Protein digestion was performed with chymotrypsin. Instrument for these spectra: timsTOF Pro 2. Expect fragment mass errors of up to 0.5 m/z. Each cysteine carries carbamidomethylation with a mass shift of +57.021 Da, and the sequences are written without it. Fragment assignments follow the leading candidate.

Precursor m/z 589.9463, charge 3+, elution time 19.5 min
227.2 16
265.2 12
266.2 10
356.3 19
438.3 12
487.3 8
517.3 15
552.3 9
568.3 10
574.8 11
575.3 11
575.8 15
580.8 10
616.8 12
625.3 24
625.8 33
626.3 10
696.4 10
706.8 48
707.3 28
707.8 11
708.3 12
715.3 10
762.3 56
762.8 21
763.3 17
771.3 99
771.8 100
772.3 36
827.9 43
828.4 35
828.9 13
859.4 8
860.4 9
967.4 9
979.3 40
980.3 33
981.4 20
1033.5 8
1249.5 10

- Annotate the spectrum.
  438.3 y3 +KKY | 696.4 y5 +EE | 859.4 y6 +Y | 1033.5 y8 +SS | 517.3 y8++ | 574.8 y9++ +D | 1249.5 y10 +T | 625.3 y10++ | 706.8 y11++ +Y | 771.3 y12++ +E | 827.9 y13++ +L | 227.2 b2 +LL | 356.3 b3 +E | 762.3 y12-H2O++

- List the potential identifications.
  {"LLEYTDSSYEEKKY": 0.99}